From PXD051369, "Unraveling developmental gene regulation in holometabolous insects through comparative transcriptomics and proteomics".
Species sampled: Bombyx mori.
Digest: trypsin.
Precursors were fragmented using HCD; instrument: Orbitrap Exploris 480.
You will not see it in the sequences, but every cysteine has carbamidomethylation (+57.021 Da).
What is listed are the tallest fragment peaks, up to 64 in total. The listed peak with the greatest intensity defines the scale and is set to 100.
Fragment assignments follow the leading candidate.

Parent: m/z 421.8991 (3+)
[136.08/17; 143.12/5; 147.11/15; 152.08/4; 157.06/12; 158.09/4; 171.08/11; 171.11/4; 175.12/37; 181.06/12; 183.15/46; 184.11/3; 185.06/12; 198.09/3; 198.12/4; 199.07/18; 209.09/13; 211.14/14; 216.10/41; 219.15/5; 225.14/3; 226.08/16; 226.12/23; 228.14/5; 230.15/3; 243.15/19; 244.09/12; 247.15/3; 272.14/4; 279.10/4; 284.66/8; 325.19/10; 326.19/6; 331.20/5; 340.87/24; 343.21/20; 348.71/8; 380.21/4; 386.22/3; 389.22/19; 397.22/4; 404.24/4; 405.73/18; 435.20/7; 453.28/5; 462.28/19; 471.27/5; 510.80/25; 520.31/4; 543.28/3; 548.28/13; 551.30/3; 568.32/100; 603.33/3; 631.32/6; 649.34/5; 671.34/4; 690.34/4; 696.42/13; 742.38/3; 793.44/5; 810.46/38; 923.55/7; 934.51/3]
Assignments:
y1-NH3	158.09
y1	175.12
internal PI-CO	183.15
internal PQ-CO	198.12
internal PI	211.14
a2	216.10
b2-H2O	226.08
internal PQ	226.12
internal IN	228.14
internal NK	243.15
b2	244.09
y5 2+	284.66
internal PIN	325.19
y3-NH3	326.19
y9 3+	340.87
y3	343.21
y6 2+	348.71
y7-NH3 2+	397.22
y7 2+	405.73
internal PINK	453.28
y8 2+	462.28
y4	471.27
y9 2+	510.80
y5-NH3	551.30
y5	568.32
y6	696.42
y7-NH3	793.44
y7	810.46
y8	923.55
Candidate: NEPINKPQPAR [confident]
Formula: C54H90N18O17; Calculated mass: 1262.6731 Da; Precursor error: +1.8 ppm; Intensity explained: 69%; Bond coverage: 8 of 10; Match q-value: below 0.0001; Precursor neutral mass: 1262.675 Da